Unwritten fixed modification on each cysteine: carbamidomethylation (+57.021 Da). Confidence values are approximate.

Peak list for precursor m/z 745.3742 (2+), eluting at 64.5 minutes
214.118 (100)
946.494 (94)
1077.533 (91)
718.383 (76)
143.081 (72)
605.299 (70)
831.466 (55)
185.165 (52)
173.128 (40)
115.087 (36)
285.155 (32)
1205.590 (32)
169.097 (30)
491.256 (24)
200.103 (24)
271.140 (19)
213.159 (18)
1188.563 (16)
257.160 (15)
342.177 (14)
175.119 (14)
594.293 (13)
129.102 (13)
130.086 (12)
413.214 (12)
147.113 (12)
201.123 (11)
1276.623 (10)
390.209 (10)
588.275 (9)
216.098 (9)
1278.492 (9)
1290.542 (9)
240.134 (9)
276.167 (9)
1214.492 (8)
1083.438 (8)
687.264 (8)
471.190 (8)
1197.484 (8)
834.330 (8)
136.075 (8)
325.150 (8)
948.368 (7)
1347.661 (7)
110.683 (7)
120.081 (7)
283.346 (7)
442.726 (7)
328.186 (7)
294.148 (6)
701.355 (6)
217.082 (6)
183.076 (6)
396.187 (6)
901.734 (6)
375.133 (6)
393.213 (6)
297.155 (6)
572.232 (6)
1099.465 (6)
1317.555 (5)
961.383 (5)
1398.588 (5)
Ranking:
* AAAAQMDLLNTNTR (near certain, 99%)
Modifications: none
Elemental formula: C60H104N20O22S
Theoretical neutral mass: 1488.7355 Da
Precursor mass error: -1.1 ppm
Share of listed intensity explained: 70%
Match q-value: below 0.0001
Protein match: 5-phosphohydroxy-L-lysine phospho-lyase (phykpl, A0A8C4FHC4)
Order taken from the database: none
Marked peaks:
214.118 (100) b(3)+
946.494 (94) y(8)+
1077.533 (91) y(9)+
718.383 (76) y(6)+
143.081 (72) b(2)+
605.299 (70) y(5)+
831.466 (55) y(7)+
185.165 (52) none
173.128 (40) none
115.087 (36) a(2)+
285.155 (32) b(4)+
1205.590 (32) y(10)+
169.097 (30) none
491.256 (24) y(4)+
200.103 (24) int. AQ
271.140 (19) int. AAQ
213.159 (18) none
1188.563 (16) y(10)-NH3+
257.160 (15) a(4)+
342.177 (14) int. AAAQ
175.119 (14) y(1)+
594.293 (13) y(10)-H2O++
129.102 (13) none
130.086 (12) none
413.214 (12) b(5)+
147.113 (12) none
201.123 (11) none
1276.623 (10) y(11)+
390.209 (10) y(3)+
588.275 (9) y(5)-NH3+
216.098 (9) int. NT
1278.492 (9) none
1290.542 (9) none
240.134 (9) none
276.167 (9) y(2)+
1214.492 (8) none
1083.438 (8) none
687.264 (8) none
471.190 (8) none
1197.484 (8) none
834.330 (8) none
136.075 (8) none
325.150 (8) none
948.368 (7) none
1347.661 (7) y(12)+
110.683 (7) none
120.081 (7) none
283.346 (7) none
442.726 (7) none
328.186 (7) none
294.148 (6) none
701.355 (6) y(6)-NH3+
217.082 (6) none
183.076 (6) none
396.187 (6) b(5)-NH3+
901.734 (6) none
375.133 (6) int. QMD
393.213 (6) none
297.155 (6) none
572.232 (6) none
1099.465 (6) none
1317.555 (5) none
961.383 (5) none
1398.588 (5) none
Probably co-isolated: LVDSQNFDDYM(ox)K, 2+, precursor 745.83. Ions: y(1)+ 147.113, b(2)+ 213.159, y(2)+ 294.148, b(3)+ 328.186, y(5)+ 687.264, y(6)+ 834.330, y(10)+ 1278.492

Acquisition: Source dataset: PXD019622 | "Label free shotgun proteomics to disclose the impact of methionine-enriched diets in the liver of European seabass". The sample is from Dicentrarchus labrax. The sample: material: liver; time: 85 days of feeding. Peptides were produced with trypsin as the protease. Spectrometer: Q Exactive.